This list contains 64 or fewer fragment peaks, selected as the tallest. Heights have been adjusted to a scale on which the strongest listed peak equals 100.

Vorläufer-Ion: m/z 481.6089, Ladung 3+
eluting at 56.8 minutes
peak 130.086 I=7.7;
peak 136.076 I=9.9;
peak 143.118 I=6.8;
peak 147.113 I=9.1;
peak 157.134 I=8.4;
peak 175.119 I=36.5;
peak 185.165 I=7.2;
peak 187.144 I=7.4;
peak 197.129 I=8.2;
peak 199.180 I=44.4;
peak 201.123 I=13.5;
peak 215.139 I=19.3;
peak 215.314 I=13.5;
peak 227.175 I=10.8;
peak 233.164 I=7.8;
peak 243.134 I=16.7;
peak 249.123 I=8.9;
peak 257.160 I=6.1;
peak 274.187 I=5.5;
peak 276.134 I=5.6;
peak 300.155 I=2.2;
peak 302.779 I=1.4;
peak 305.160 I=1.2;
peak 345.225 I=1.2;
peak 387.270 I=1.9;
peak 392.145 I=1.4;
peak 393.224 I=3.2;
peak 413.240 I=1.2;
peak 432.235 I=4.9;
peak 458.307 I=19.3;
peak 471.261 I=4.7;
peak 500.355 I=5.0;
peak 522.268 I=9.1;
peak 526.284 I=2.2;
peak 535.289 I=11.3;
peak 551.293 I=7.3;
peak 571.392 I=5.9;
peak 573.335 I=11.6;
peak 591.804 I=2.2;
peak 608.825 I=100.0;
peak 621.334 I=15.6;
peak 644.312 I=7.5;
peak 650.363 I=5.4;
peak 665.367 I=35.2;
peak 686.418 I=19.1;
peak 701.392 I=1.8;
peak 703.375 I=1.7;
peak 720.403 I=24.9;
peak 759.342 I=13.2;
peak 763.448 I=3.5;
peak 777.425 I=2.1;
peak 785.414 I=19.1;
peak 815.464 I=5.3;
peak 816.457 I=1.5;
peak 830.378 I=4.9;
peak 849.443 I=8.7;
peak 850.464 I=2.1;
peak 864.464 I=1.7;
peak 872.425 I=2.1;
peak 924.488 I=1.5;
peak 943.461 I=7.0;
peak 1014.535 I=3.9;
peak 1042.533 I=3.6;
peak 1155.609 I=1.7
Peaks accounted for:
ion	m/z
y10^2+	608.825
a2	199.180
y1	175.119
y11^2+	665.367
y4	458.307
y7	785.414
y5	573.335
y9^2+	535.289
b2	227.175
y2-NH3	257.160
int FQ	276.134
y2	274.187
int FQR	432.235
y8^2+	471.261
y9-H2O^2+	526.284
int DAI	300.155
y3	387.270
y8-NH3	924.488
ID: LLFQRPDDAIVR
Confidence: secure
Formula: C65H107N19O18 | Calculated monoisotopic mass: 1441.8041 Da | Bonds covered: 10 of 11 | Neutral mass: 1441.805 Da | Residues whose order the peaks leave open: P6-D7

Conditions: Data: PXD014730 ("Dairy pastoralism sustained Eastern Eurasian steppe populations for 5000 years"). Sample details: organism: Homo sapiens (ancient); material: dental calculus; extract: demineralized, SP3 protein extraction. Protease: trypsin. Spectrometer: Q Exactive.